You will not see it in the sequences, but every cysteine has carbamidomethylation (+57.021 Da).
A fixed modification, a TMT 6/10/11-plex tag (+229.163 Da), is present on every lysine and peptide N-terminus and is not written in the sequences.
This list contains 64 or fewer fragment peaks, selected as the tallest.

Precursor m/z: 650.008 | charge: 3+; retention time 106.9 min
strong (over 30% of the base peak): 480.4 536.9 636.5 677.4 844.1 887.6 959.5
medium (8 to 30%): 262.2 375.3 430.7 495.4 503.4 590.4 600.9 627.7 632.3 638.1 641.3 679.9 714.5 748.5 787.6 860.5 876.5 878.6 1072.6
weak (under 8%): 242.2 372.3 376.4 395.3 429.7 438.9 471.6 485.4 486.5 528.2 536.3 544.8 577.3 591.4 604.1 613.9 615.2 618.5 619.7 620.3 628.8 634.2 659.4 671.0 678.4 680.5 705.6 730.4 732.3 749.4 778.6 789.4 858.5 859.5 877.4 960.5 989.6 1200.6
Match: DWSNGAVLQASSQLSR
Estimated confidence: 0.99
Other contenders: n/a
Mods: only the fixed ones
Molecular formula: C80[13C]4H135N24[15N]O28
From protein: Transcriptional repressor p66-alpha (GATAD2A, Q86YP4)
Protein positions: 517-532
Measured neutral mass: 1947.002 Da
Order not shown by the fragments: D1-S3
Fragment assignments: 844.1 = b14++, 636.5 = b10++, 887.6 = b15++, 677.4 = y6+, 959.5 = b7+, 536.9 = b8++, 480.4 = b7++, 748.5 = y7+, 876.5 = y8+, 860.5 = b6+, 590.4 = y5+, 262.2 = y2+, 679.9 = b11++, 375.3 = y3+, 714.5 = b12-H2O++ or b4-H2O+, 503.4 = y4+, 787.6 = b13++, 495.4 = y9++, 1072.6 = b8+, 600.9 = b9++, 878.6 = b15-H2O++, 989.6 = y9+, 671.0 = b11-H2O++, 960.5 = b7+ 13C, 877.4 = y8+ 13C, 730.4 = y7-H2O+, 678.4 = y6+ 13C, 1200.6 = b9+, 858.5 = y8-H2O+, 749.4 = y7+ 13C, 376.4 = y3+ 13C, 591.4 = y5+ 13C, 438.9 = y8++, 544.8 = y10++, 485.4 = y4-H2O+, 789.4 = b5+, 732.3 = b4+, 618.5 = b3+, 659.4 = y6-H2O+

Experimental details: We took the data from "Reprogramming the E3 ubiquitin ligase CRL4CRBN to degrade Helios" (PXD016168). The sample under study is from Homo sapiens. Recorded for this sample: run type: fraction series; strain: Jurkat; material: cells; health: T-cell acute lymphoblastic leukemia cell line; time: 4 hours; tmt channels: vehicle (DMSO) x3, ALV1 1 µM, ALV2 1 µM; fraction: 7. Peptides were produced with trypsin as the protease. Setup: Orbitrap Fusion Lumos, CID. Fragment masses are of low resolution, good to about 0.5 m/z.